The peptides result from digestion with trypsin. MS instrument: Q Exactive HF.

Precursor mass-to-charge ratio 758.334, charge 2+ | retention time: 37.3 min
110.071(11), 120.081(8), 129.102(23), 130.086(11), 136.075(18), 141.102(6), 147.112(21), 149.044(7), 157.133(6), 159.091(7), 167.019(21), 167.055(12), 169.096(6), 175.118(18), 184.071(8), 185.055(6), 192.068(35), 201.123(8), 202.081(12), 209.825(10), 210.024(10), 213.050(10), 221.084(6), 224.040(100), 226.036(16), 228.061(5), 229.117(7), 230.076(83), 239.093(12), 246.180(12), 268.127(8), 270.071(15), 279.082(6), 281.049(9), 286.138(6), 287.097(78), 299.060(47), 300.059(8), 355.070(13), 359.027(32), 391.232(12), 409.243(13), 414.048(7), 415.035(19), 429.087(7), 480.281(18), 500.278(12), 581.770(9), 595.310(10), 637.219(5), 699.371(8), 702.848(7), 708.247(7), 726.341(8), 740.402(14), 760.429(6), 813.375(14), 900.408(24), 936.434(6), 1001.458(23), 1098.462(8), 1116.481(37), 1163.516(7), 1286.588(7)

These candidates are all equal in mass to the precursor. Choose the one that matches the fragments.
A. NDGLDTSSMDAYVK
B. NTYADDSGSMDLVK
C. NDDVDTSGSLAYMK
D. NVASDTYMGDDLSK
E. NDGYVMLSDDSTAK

The answer is A. Matching b and y ions: 13 for A, 2 for B, 3 for C, 1 for D and 4 for E.

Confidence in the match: 99%
Interpreted peaks: y1-H2O (129.102), y1-NH3 (130.086), immonium Y (136.075), y1 (147.112), internal-LD-CO (201.123), a2 (202.081), b2-NH3 (213.050), internal-LD (229.117), b2 (230.076), y2 (246.180), b3-NH3 (270.071), internal-DGL (286.138), b3 (287.097), y3-H2O (391.232), y3 (409.243), y4 (480.281), y5 (595.310), y6 (726.341), y7 (813.375), y8 (900.408), y9 (1001.458), y10-H2O (1098.462), y10 (1116.481), y12 (1286.588)